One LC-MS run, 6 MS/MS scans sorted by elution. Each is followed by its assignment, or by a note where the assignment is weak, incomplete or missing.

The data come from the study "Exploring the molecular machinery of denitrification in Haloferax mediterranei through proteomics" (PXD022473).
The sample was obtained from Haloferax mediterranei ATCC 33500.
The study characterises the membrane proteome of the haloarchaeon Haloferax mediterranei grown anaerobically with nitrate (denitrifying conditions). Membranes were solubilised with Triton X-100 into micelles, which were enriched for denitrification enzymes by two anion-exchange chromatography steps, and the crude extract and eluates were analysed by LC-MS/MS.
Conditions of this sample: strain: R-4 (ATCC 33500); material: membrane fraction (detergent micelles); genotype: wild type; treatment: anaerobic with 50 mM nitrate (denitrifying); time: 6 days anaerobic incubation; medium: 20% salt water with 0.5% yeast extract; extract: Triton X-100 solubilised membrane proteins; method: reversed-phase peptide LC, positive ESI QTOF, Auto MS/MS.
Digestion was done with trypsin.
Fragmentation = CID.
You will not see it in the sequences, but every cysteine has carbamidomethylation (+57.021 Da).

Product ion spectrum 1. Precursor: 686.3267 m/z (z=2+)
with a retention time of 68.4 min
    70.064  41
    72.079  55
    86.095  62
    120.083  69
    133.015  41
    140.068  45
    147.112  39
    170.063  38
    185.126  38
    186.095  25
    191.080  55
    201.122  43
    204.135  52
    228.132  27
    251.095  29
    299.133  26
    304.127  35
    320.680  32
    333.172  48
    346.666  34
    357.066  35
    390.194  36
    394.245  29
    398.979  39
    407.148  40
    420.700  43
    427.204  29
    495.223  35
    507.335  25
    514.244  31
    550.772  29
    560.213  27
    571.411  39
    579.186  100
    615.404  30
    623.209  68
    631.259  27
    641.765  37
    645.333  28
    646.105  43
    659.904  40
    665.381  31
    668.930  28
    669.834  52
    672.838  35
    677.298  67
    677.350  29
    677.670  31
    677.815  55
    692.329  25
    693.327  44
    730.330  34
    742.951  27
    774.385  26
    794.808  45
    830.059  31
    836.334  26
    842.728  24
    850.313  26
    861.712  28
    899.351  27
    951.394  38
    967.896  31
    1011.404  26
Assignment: unknown

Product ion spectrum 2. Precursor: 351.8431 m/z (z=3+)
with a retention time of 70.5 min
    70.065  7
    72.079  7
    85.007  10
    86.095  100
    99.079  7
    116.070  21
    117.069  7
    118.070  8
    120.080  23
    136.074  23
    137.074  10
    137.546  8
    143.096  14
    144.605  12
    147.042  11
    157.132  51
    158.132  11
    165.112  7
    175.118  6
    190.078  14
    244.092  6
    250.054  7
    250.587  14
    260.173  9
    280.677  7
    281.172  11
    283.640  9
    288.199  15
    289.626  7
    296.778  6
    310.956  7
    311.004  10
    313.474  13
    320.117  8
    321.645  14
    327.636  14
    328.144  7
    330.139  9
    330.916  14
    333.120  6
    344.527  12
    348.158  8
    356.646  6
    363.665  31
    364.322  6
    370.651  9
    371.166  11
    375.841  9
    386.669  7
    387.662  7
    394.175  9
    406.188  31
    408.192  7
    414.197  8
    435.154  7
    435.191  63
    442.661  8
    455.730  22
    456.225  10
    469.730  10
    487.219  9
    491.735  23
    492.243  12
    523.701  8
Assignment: unknown

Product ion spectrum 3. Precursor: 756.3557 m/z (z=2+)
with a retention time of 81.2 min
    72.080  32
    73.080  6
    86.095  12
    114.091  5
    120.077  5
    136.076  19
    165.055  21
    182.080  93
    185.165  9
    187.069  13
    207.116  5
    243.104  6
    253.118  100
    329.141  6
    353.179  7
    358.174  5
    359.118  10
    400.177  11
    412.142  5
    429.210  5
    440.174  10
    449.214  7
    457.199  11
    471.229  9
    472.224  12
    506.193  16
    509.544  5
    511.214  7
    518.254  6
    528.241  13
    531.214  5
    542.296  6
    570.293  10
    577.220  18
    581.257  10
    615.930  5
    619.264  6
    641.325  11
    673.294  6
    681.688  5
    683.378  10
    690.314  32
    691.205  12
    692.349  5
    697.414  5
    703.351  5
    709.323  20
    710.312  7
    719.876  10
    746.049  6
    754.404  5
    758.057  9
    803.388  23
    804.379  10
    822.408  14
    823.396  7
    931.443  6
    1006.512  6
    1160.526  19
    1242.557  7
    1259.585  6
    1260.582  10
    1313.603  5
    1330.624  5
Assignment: GDADFALIQNDVAY
Posterior probability: 99%
Peaks accounted for: {"imm. V": 72.080, "imm. L/I": 86.095, "imm. Y": 136.076, "y(1)": 182.080, "int. DA": 187.069, "y(2)": 253.118, "b(4)": 359.118, "b(5)": 506.193, "b(6)": 577.220, "y(5)": 581.257, "b(7)": 690.314, "y(6)": 709.323, "b(8)": 803.388, "y(7)-H2O": 804.379, "y(7)": 822.408, "b(9)": 931.443, "y(9)": 1006.512, "b(11)": 1160.526, "b(12)-NH3": 1242.557, "b(12)": 1259.585, "b(13)-NH3": 1313.603, "b(13)": 1330.624}

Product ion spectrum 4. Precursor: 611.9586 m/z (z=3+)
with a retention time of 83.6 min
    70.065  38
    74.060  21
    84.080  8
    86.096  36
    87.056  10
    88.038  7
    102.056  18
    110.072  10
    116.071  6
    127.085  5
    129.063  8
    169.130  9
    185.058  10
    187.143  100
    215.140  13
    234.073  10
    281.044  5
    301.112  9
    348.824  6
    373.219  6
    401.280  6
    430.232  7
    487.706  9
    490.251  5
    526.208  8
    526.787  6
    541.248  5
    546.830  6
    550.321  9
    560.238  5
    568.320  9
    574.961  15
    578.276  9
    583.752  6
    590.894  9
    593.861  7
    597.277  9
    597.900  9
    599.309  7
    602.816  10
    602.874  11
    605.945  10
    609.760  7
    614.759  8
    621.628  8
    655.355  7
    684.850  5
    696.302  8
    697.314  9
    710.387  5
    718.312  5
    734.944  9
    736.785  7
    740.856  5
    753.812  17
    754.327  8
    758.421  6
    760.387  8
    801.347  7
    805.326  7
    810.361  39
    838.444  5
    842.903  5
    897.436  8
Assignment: unidentified

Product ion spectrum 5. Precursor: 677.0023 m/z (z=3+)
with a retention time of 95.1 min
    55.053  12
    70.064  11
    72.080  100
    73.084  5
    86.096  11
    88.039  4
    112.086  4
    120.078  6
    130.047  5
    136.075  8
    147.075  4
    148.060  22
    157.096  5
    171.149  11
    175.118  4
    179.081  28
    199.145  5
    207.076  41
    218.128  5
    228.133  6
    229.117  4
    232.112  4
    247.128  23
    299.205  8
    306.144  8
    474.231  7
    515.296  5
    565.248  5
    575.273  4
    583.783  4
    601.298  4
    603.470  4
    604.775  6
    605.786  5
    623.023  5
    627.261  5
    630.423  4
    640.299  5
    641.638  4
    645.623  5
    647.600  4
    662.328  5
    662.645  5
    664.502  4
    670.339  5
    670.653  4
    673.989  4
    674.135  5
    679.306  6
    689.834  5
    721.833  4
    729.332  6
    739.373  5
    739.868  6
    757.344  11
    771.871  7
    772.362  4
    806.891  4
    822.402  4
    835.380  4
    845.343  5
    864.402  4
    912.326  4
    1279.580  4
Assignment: (carb)-YVCVPHEQLGMVGAVVVE
Posterior probability: 40%
Peaks accounted for: {"imm. P": 70.064, "imm. V": 72.080, "imm. V iso1": 73.084, "imm. L/I": 86.096, "y(1)-H2O": 130.047, "imm. Y": 136.075, "y(1)": 148.060, "int. VG": 157.096, "int. VV-CO": 171.149, "a(1)": 179.081, "int. VV": 199.145, "b(1)": 207.076, "int. VGA": 228.133, "y(2)-H2O": 229.117, "y(2)": 247.128, "b(2)": 306.144, "b(4)": 565.248, "b(10)-H2O²⁺": 604.775, "b(11)²⁺": 679.306, "b(13)²⁺": 757.344}

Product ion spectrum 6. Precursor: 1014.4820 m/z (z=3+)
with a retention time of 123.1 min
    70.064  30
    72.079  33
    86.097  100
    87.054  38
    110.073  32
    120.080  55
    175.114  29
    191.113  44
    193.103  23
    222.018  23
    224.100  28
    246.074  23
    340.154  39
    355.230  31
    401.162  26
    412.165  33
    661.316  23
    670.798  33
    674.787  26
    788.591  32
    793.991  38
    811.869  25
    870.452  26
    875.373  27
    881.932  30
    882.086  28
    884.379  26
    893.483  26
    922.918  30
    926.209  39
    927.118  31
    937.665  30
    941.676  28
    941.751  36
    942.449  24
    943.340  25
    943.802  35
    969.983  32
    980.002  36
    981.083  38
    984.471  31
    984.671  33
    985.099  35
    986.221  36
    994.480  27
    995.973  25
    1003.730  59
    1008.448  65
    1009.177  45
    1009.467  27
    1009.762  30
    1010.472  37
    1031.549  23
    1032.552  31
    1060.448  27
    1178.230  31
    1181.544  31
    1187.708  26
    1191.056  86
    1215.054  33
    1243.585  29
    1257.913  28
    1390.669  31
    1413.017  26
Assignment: DFLDGLPEALEEYHDMITSNEILQAR and a sodium ion in place of a proton (+21.982 Da), position not fixed by the fragments
Posterior probability: 40%
Peaks accounted for: {"imm. P": 70.064, "imm. L/I": 86.097, "imm. N": 87.054, "imm. H": 110.073, "imm. F": 120.080, "b(6)": 661.316, "y(24)³⁺": 927.118, "y(9)": 1031.549, "y(20)²⁺": 1191.056}